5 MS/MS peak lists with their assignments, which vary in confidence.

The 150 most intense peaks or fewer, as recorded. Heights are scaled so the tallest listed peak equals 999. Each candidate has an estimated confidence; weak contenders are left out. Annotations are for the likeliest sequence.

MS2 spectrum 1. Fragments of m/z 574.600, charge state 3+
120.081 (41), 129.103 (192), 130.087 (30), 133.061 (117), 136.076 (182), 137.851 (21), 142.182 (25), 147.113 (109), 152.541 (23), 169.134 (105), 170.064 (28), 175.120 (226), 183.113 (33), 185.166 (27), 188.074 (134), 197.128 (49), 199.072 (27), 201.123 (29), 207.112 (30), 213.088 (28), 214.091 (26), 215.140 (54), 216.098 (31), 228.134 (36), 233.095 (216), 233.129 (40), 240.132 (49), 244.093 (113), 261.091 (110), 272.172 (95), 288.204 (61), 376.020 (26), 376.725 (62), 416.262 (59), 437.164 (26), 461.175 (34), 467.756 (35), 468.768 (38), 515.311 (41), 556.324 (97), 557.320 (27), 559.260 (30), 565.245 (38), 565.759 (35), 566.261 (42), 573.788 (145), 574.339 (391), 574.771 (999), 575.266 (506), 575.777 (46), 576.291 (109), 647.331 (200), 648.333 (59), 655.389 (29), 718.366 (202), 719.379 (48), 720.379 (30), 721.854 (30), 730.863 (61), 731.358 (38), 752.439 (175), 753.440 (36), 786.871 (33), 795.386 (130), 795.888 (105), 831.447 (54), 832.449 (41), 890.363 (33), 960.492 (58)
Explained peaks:
- y1, 175.120
- int EN-CO, 216.098
- a2, 233.095
- int EN, 244.093
- b2, 261.091
- y2, 288.204
- y3, 416.262
- b7-NH3²⁺, 437.164
- y4-NH3, 559.260
- y4, 576.291
- y5, 647.331
- y5+i, 648.333
- y6, 718.366
- y12-H2O²⁺, 721.854
- y12²⁺, 730.863
- y12²⁺+i, 731.358
- y13-NH3²⁺, 786.871
- y13²⁺, 795.386
- y13²⁺+i, 795.888
- y7, 831.447
- y7+i, 832.449
- b7, 890.363
- y8, 960.492
Top candidate: MEENEKELAAC(+57.02)QLR with an M+1 precursor
Posterior probability: 0.75
Other candidates: MEEN(+0.98)EKELAAC(+57.02)QLR (confidence 0.15)
The extra dalton could be deamidation or an isotope peak.
Precursor neutral mass: 1720.778 Da (M+1 peak)

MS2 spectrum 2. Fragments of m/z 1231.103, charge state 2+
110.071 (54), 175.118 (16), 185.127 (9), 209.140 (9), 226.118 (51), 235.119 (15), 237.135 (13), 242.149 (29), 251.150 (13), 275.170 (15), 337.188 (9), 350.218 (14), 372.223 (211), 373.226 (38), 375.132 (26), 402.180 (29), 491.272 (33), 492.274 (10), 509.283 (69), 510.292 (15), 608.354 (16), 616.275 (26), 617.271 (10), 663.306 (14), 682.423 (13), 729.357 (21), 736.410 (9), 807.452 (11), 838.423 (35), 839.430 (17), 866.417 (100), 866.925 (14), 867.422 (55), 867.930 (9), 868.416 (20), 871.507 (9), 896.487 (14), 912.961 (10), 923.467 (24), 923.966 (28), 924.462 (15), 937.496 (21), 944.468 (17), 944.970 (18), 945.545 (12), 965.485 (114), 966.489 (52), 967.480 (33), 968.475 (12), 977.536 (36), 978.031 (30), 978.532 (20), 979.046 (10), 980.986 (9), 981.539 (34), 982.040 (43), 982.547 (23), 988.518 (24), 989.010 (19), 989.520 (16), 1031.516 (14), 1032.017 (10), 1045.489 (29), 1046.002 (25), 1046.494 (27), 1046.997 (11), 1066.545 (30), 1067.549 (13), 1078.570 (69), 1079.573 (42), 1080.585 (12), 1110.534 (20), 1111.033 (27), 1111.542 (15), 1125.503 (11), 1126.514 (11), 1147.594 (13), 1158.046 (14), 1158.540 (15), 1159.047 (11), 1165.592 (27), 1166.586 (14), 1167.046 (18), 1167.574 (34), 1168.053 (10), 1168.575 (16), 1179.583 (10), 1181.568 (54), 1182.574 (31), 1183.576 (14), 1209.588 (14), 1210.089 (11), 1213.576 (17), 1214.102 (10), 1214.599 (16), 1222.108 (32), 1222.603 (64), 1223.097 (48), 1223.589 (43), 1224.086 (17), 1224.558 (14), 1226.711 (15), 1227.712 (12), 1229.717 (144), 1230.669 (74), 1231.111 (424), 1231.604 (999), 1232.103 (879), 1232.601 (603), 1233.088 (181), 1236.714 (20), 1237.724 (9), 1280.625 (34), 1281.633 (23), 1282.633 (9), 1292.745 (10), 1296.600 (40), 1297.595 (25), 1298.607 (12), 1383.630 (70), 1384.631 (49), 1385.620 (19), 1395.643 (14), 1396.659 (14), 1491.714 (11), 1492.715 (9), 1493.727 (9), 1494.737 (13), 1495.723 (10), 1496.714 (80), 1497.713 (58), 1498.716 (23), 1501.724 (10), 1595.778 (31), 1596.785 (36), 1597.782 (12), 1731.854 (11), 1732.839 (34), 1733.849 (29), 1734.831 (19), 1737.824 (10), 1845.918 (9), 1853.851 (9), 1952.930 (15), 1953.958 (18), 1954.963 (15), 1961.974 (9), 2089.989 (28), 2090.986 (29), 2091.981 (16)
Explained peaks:
- Imm-H, 110.071
- int HV-CO, 209.140
- int PQ, 226.118
- int HP, 235.119
- int HV, 237.135
- b2, 242.149
- int LH, 251.150
- y2, 275.170
- int LHV, 350.218
- y3, 372.223
- y3+i, 373.226
- int C(+57.02)VD, 375.132
- b3, 402.180
- y4-H2O, 491.272
- y4-H2O+i, 492.274
- y4, 509.283
- y5, 608.354
- b5, 616.275
- b6, 729.357
- y6, 736.410
- y7, 807.452
- a7, 838.423
- a7+i, 839.430
- b7, 866.417
- b7+i, 867.422
- y16²⁺, 923.467
- y16²⁺+i, 923.966
- y16²⁺+2i, 924.462
- a8, 937.496
- b8, 965.485
- b8+i, 966.489
- y8, 967.480
- y8+i, 968.475
- y17²⁺, 980.986
- b18²⁺, 1045.489
- y9, 1066.545
- y9+i, 1067.549
- b9, 1078.570
- b9+i, 1079.573
- b9+2i, 1080.585
- y19²⁺, 1110.534
- y19²⁺+i, 1111.033
- y19²⁺+2i, 1111.542
- b10-H2O, 1147.594
- b20²⁺, 1158.046
- b20²⁺+i, 1158.540
- b20²⁺+2i, 1159.047
- b10, 1165.592
- b10+i, 1166.586
- y10, 1181.568
- y10+i, 1182.574
- y10+2i, 1183.576
- precursor-H2O²⁺, 1222.108
- precursor-H2O²⁺+i, 1222.603
- precursor-H2O²⁺+2i, 1223.097
- precursor-H2O²⁺+3i, 1223.589
- b11, 1280.625
- b11+i, 1281.633
- b11+2i, 1282.633
- y11, 1296.600
- y11+i, 1297.595
- y11+2i, 1298.607
- y12, 1383.630
- y12+i, 1384.631
- b12, 1395.643
- b13, 1494.737
- y13, 1496.714
- y13+i, 1497.713
- y13+2i, 1498.716
- y14, 1595.778
- y14+i, 1596.785
- y14+2i, 1597.782
- y15, 1732.839
- y15+i, 1733.849
- y16, 1845.918
- b16, 1853.851
- b17, 1952.930
- b18, 2089.989
- b18+i, 2090.986
- b18+2i, 2091.981
Top candidate: LQC(+57.02)VDLHVISN(+0.98)DVC(+57.02)AQVHPQK
Posterior probability: 0.99
Other candidates: none in contention
PTMs: carbamidomethylation on C3, deamidation on N11 and carbamidomethylation on C14 | Calculated monoisotopic mass: 2460.1890 Da | Precursor neutral mass: 2460.191 Da

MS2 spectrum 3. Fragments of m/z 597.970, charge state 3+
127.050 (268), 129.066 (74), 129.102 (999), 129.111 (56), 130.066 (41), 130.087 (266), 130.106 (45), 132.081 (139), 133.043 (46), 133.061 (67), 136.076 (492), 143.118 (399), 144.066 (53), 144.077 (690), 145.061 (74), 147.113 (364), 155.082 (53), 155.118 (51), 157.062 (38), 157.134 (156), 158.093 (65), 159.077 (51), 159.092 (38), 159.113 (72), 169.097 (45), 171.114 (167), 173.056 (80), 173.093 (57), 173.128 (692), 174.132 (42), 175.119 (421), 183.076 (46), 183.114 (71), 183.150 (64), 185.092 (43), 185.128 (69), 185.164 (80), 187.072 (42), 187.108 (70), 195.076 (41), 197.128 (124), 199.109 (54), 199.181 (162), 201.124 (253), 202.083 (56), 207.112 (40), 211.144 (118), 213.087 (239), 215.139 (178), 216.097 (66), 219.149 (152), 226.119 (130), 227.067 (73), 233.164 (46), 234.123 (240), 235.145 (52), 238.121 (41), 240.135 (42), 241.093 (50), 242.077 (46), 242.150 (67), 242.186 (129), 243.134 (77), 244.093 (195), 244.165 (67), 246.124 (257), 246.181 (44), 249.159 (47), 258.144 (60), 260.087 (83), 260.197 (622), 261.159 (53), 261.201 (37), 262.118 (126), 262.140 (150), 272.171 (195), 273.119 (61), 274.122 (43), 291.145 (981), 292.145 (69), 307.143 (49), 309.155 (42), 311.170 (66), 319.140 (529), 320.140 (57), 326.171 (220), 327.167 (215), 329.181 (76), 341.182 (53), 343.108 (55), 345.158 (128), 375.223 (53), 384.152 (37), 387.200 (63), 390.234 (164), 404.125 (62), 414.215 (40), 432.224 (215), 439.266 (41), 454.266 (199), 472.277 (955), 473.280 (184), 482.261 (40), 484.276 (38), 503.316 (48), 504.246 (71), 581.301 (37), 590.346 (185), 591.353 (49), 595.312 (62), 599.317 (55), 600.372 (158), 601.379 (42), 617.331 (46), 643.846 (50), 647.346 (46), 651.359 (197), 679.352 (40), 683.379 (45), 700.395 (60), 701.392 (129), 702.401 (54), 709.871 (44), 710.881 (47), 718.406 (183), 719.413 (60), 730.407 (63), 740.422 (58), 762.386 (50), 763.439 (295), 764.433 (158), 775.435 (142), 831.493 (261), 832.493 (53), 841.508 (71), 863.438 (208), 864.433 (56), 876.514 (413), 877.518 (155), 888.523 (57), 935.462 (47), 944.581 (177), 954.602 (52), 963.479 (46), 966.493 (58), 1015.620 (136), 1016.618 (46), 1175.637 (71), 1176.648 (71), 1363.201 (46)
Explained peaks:
- y1-H2O, 129.102
- y1-NH3, 130.087
- Imm-C(cam), 133.043
- a2, 145.061
- y1, 147.113
- b2, 173.056
- y3-NH3²⁺, 187.108
- b3-H2O, 242.077
- b3, 260.087
- y2, 262.140
- y3, 390.234
- y4, 503.316
- y5, 590.346
- y5+i, 591.353
- y11-NH3²⁺, 643.846
- y6-H2O, 700.395
- y6-NH3, 701.392
- y6-NH3+i, 702.401
- y12²⁺, 709.871
- y6, 718.406
- y6+i, 719.413
- y7, 831.493
- y7+i, 832.493
- y8, 944.581
- y9, 1015.620
- y9+i, 1016.618
- y10, 1175.637
- y10+i, 1176.648
Top candidate: GDSIDQC(+57.02)ALIQSIKDK with an M+1 precursor
Posterior probability: 0.90
Other candidates: none in contention
PTMs: carbamidomethylation on C7 | Calculated monoisotopic mass: 1789.8880 Da | Precursor neutral mass: 1790.888 Da (M+1 peak)

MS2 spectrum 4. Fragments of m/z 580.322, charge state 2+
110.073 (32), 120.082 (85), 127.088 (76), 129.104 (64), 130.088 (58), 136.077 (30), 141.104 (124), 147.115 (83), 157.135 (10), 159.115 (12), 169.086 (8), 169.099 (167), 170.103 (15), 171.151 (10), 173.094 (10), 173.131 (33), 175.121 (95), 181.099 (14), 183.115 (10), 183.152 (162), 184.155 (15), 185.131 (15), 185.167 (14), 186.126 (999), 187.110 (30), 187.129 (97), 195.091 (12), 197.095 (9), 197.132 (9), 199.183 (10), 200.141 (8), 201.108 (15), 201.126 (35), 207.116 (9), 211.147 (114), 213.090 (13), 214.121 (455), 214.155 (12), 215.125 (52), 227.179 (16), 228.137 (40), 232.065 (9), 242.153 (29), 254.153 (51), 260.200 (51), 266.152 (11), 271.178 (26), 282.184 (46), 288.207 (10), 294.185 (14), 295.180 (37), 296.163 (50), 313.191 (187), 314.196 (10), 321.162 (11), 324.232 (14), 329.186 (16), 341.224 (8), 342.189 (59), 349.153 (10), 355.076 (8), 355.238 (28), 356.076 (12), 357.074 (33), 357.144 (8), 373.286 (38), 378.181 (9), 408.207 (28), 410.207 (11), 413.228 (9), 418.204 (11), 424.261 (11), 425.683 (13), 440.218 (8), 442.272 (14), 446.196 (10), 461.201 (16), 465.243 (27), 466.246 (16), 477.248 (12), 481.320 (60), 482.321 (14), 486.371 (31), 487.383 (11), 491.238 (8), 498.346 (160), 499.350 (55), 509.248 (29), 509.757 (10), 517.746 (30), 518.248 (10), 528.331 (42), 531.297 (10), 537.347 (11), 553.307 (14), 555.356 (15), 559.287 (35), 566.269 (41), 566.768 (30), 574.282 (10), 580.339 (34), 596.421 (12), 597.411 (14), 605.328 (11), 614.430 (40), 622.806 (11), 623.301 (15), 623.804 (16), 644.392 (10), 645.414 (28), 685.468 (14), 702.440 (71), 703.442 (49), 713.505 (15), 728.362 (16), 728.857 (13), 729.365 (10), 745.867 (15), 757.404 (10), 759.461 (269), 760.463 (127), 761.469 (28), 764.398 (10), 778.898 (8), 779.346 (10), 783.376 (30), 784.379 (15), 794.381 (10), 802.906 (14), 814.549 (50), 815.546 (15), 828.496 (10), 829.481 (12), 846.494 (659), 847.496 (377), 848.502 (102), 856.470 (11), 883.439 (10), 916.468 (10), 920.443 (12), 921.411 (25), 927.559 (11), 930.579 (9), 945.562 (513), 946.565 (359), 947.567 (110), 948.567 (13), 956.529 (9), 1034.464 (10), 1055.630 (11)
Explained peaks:
- Imm-F, 120.082
- int VS-CO, 159.115
- int VS-H2O, 169.099
- int VS-H2O+i, 170.103
- y1, 175.121
- int PI-CO, 183.152
- int PI-CO+i, 184.155
- a2, 186.126
- int VS, 187.110
- a2+i, 187.129
- b2-NH3, 197.095
- int II-CO, 199.183
- int PI, 211.147
- b2, 214.121
- b2+i, 215.125
- int II, 227.179
- y2-NH3, 271.178
- y2, 288.207
- b3-H2O, 295.180
- b3-NH3, 296.163
- b3, 313.191
- b3+i, 314.196
- int PII, 324.232
- int SGGF, 349.153
- b5-NH3, 440.218
- y4-NH3, 481.320
- y4-NH3+i, 482.321
- y4, 498.346
- y4+i, 499.350
- y5, 645.414
- y6, 702.440
- y6+i, 703.442
- y7, 759.461
- y7+i, 760.463
- y7+2i, 761.469
- y8, 846.494
- y8+i, 847.496
- y8+2i, 848.502
- y9-H2O, 927.559
- y9, 945.562
- y9+i, 946.565
- y9+2i, 947.567
- y9+3i, 948.567
Top candidate: NVVSGGFPIIR with an M+1 precursor
Posterior probability: 0.90
Other candidates: none in contention
PTMs: none | Calculated monoisotopic mass: 1157.6557 Da | Precursor neutral mass: 1158.629 Da (M+1 peak)

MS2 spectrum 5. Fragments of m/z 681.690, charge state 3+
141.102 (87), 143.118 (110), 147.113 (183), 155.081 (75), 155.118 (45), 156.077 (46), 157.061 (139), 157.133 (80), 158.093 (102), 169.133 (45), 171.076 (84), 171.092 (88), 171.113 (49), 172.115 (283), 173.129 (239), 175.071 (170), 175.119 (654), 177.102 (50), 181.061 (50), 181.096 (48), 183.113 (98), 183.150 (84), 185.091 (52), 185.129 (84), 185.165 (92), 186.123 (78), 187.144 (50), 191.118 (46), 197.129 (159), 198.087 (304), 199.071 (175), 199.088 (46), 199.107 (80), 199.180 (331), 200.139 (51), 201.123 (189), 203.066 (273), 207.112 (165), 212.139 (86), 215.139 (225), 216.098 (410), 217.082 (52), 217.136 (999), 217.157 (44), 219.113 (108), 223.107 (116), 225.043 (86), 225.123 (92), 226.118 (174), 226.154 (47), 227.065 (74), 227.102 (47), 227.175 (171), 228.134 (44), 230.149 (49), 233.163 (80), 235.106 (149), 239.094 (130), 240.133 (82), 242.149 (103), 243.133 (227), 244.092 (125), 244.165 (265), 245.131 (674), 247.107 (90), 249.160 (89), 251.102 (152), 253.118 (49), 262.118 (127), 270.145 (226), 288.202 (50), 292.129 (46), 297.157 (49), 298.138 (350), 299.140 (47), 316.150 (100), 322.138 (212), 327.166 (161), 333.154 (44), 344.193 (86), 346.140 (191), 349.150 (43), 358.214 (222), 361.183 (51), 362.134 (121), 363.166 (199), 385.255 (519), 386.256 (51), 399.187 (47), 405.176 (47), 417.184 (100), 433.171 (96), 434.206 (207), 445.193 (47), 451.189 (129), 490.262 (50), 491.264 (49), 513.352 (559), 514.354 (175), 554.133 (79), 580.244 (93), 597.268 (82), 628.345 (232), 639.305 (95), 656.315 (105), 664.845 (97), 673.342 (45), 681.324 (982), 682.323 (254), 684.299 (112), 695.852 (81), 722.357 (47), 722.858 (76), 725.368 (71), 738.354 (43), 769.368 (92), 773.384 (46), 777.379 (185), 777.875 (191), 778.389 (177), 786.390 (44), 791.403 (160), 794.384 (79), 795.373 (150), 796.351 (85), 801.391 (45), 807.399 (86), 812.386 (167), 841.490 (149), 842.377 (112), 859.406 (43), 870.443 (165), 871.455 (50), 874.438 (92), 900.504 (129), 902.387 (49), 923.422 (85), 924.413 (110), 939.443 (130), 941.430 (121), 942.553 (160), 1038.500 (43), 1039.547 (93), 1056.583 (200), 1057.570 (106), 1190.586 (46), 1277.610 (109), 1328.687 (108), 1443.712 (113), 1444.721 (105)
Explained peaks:
- y1-NH3, 158.093
- y1, 175.119
- a2, 217.136
- b2, 245.131
- y2, 288.202
- b3, 358.214
- y3, 385.255
- y3+i, 386.256
- y4, 513.352
- y4+i, 514.354
- y12²⁺, 664.845
- y13²⁺, 722.357
- y13²⁺+i, 722.858
- y7, 841.490
- b8, 859.406
- y8, 942.553
- y9-NH3, 1039.547
- y9, 1056.583
- y12, 1328.687
- y13, 1443.712
- y13+i, 1444.721
Top candidate: MILIQ(+0.98)DGSQNTNVDKPLR
Posterior probability: 0.65
Other candidates: MILIQDGSQNTNVDKPLR with an M+1 precursor (confidence 0.30)
The extra dalton could be deamidation or an isotope peak.
Precursor neutral mass: 2042.048 Da

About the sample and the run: The sample comes from Homo sapiens. Cleaved with trypsin. The peptide ions were fragmented by HCD.